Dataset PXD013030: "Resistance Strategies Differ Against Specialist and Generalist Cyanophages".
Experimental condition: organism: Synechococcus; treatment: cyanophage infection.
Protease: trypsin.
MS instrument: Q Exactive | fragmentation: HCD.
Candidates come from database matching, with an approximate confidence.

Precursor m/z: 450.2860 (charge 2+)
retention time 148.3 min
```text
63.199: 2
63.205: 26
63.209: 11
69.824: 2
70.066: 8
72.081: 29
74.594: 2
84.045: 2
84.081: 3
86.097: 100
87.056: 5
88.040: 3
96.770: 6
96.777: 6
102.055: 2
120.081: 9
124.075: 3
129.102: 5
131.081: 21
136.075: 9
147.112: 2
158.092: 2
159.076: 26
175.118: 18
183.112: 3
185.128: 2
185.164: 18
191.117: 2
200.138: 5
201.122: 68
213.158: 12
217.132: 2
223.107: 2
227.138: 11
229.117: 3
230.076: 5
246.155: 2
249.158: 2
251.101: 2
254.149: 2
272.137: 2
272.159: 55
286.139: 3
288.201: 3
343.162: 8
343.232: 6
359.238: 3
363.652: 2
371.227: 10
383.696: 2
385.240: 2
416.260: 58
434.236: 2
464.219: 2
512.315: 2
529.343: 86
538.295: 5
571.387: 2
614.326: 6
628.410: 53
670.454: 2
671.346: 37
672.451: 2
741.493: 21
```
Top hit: SALVLGLAR [0.50]; or SALVLGIAR [0.50]
Mass alone cannot separate the I and L versions.
Observed mass: 898.557 Da
Peak assignments (best match): y(1) at 175.118, y(2) at 246.155, y(3) at 359.238, y(4) at 416.260, y(5) at 529.343, y(6) at 628.410, y(7) at 741.493, b(2) at 159.076, b(3) at 272.159, b(4) at 371.227, y(1)-17 at 158.092, y(5)-17 at 512.315, b(3)-18 at 254.149, a(2) at 131.081, a(4) at 343.232, int AL at 185.128, int LV-28 at 185.164, int LV at 213.158, immonium V at 72.081, immonium L/I at 86.097